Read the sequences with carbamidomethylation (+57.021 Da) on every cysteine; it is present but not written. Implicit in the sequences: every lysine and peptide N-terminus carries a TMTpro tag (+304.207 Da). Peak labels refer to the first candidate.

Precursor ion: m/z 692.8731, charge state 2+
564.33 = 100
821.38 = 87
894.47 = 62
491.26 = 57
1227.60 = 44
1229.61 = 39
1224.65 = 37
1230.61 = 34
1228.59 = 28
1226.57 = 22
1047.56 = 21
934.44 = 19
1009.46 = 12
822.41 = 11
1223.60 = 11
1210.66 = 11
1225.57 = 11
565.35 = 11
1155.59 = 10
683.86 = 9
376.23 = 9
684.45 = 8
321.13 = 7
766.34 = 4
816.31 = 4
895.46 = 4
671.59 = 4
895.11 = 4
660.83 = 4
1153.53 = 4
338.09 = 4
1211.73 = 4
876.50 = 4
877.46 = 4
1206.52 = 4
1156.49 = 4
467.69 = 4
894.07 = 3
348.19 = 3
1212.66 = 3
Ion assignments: y2 = 338.09, y4 = 564.33, y6 = 766.34, y7 = 894.47, y8 = 1009.46, b1 = 376.23, b2 = 491.26, b5 = 821.38, b6 = 934.44, b7 = 1047.56, b8 = 1210.66, y2-17 = 321.13, y7-18 = 876.50, a1 = 348.19, precursor-18(2+) = 683.86, y4 iso1 = 565.35, b5 iso1 = 822.41, b8 iso1 = 1211.73
Rank 1: ADQSDLIYR - 99%
Modifications: only the fixed ones
Chemical formula: C54[13C]7H98N14[15N]2O20
Theoretical neutral mass: 1383.7319 Da
Precursor mass error: -0.2 ppm
Matched intensity: 60%
Backbone bonds with an ion: 7 of 8
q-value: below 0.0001
Species: Streptomyces formicae
Neutral mass: 1383.732 Da
Order not shown by the fragments: S4-D5

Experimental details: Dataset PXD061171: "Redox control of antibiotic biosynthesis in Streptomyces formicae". Species: Streptomyces formicae. The protein sample was treated with trypsin for digestion. Instrument: Orbitrap Eclipse, CID. Fragment masses are of low resolution, good to about 0.5 m/z.